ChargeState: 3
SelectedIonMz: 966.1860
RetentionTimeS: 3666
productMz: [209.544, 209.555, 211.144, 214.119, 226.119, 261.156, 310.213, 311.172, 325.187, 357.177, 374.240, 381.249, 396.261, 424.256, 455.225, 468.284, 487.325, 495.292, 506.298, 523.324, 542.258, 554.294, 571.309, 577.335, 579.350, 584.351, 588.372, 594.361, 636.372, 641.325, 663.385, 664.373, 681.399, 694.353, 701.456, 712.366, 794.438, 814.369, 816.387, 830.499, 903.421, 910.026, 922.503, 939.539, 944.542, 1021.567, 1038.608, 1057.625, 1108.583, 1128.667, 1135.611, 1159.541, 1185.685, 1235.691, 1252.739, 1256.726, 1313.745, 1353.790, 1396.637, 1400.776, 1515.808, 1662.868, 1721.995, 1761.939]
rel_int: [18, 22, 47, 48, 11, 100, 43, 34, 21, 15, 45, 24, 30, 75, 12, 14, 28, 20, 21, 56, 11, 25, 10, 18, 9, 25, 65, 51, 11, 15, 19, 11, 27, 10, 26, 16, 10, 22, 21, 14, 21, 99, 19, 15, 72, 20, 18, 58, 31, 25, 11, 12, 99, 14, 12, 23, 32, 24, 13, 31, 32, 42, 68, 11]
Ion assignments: 214.119 is b2 | 226.119 is int PAG | 261.156 is y2 | 310.213 is int PIV | 311.172 is b3 | 325.187 is int NPI | 357.177 is int INE | 374.240 is y3 | 381.249 is int PIVA | 396.261 is a4 | 424.256 is b4 | 455.225 is int PAGTQ | 468.284 is int PIVAS | 487.325 is y4 | 506.298 is b5-NH3 | 523.324 is b5 | 554.294 is int PAGTQV | 577.335 is b6-NH3 | 588.372 is y5 | 594.361 is b6 | 663.385 is b7-H2O | 664.373 is b7-NH3 | 681.399 is b7 | 701.456 is y6 | 830.499 is y7 | 944.542 is y8 | 1057.625 is y9 | 1108.583 is y22(2+) | 1128.667 is y10 | 1135.611 is b12 | 1185.685 is y11 | 1256.726 is y12 | 1313.745 is y13 | 1400.776 is y14 | 1515.808 is y15 | 1662.868 is y16 | 1761.939 is y17
ID: VNPIVASPAGTQVFDSGAGAINEITLINK - 0.99
PTMs: none
Explained intensity: 68%
Source protein: General secretion pathway protein D (gspD, P74189)
Position in protein: 657-685
Order not fixed by the main ion series: V1-N2, P8-Q12, N28-K29
Likely co-fragmented peptide: LPPGTITTLVQNIPQLAR, 2+, precursor 966.57. Ions: 211.144 is b2 | 579.350 is b6 | 584.351 is y5 | 939.539 is y8 | 1038.608 is y9 | 1252.739 is y11 | 1353.790 is y12 | 1721.995 is y16

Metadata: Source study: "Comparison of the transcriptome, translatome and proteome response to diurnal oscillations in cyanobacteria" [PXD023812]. The sample derives from Synechocystis sp. PCC 6803 substr. GT-I. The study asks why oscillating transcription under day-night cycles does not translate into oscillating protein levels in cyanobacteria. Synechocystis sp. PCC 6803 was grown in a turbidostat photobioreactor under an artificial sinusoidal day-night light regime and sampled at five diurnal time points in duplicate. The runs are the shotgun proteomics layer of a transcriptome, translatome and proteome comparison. Sample conditions: strain: PCC 6803 substrain GT-I; material: cells; medium: BG-11; setting: turbidostat photobioreactor, artificial day-night light regime, 7% CO2. Protein digestion was performed with trypsin. The instrument in this experiment was Q Exactive HF; ions were fragmented by HCD.